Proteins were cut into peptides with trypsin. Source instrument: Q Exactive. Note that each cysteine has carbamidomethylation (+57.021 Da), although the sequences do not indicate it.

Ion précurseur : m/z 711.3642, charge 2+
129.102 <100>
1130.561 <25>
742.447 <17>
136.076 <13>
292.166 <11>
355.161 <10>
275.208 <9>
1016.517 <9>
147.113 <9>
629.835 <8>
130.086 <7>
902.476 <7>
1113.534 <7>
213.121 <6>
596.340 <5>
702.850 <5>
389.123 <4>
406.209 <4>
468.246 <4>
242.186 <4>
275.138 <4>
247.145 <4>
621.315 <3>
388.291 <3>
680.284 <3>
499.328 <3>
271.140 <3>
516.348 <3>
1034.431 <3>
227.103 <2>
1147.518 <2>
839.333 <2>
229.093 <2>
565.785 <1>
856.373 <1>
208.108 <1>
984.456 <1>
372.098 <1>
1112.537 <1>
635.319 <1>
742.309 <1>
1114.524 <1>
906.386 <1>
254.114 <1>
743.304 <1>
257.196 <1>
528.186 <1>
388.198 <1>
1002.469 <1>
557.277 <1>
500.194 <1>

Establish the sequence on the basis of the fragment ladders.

A neutral mass of 1420.714 Da follows from the precursor at m/z 711.3642 with charge 2+.

Series: y; read from: C-terminus; start: water plus a proton (19.018):
y1 147.113: +128.095 = K
y2 275.208: +128.095 = K
y3 388.291: +113.083 = L/I
y4 516.348: +128.057 = Q
y6 742.447: +226.099 = a gap (could be E + P, in either order)
y7 902.476: +160.029 = C(+57.02)
y8 1016.517: +114.041 = N
y9 1130.561: +114.044 = N
Gap from the last y ion to MH+: 291.16 = a gap (could be K + Y, in either order)

b ions: N-terminus first, starting mass one proton (1.007):
b2 292.166: +291.159 = a gap (could be K + Y, in either order)
b3 406.209: +114.043 = N
b5 680.284: +274.075 = a gap (could be C(+57.02) + N, in either order)
b7 906.386: +226.102 = a gap (could be E + P, in either order)
b8 1034.431: +128.045 = Q
b9 1147.518: +113.087 = L/I
What remains between the final b ion and the whole peptide (MH+, less water)? 256.19 = a gap consistent with K + K

Together the steps give [291.159]NNC[226.102]QLKK, with each open stretch written as its mass. Each L may be isoleucine.

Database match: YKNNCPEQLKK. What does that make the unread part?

291.159 = YK (calculated 291.158)
226.102 = PE (calculated 226.095)
Total: 1420.713 Da calculated, 1420.714 Da from the precursor.

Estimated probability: 0.99
Peak annotations: 129.102 y1-H2O+ | 130.086 y1-NH3+ | 136.076 Imm-Y | 147.113 y1+ | 227.103 internal PE | 229.093 internal NN | 242.186 internal LK | 257.196 y2-H2O+ | 275.138 b2-NH3+ | 275.208 y2+ | 292.166 b2+ | 355.161 internal PEQ | 388.198 b3-H2O+ | 388.291 y3+ | 389.123 internal NNC | 406.209 b3+ | 468.246 internal PEQL | 499.328 y4-NH3+ | 516.348 y4+ | 557.277 y9-NH3++ | 565.785 y9++ | 596.340 internal PEQLK | 621.315 y10-NH3++ | 629.835 y10++ | 680.284 b5+ | 702.850 p-NH3++ | 742.447 y6+ | 902.476 y7+ | 906.386 b7+ | 1016.517 y8+ | 1034.431 b8+ | 1113.534 y9-NH3+ | 1130.561 y9+ | 1147.518 b9+